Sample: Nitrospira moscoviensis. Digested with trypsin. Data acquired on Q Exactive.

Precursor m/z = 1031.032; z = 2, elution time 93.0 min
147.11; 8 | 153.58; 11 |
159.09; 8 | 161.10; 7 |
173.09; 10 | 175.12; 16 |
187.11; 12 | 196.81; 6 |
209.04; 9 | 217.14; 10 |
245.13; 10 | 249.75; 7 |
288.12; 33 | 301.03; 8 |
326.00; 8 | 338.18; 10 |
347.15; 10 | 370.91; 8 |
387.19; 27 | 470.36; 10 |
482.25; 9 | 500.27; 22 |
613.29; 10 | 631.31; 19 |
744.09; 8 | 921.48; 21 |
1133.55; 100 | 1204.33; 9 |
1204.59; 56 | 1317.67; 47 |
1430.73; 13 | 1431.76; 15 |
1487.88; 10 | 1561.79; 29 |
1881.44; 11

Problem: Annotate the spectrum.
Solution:
b2 173.09
y1 175.12
int. IM-CO 217.14
int. IM 245.13
b3 288.12
y2 338.18
b4 387.19
b5-H2O 482.25
b5 500.27
b6 631.31
y8 921.48
y10 1133.55
y11 1204.59
y12 1317.67
y14 1561.79

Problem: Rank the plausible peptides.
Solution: TADVIMILAPDEAQAAIYR, confident, 99%

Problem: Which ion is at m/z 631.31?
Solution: The signal at m/z 631.31 corresponds to b6, namely the first 6 residues (TADVIM), charge 1+.

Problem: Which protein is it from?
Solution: Ketol-acid reductoisomerase (NADP(+)) (ilvC, A0A0K2G8M2), residues 71 to 89.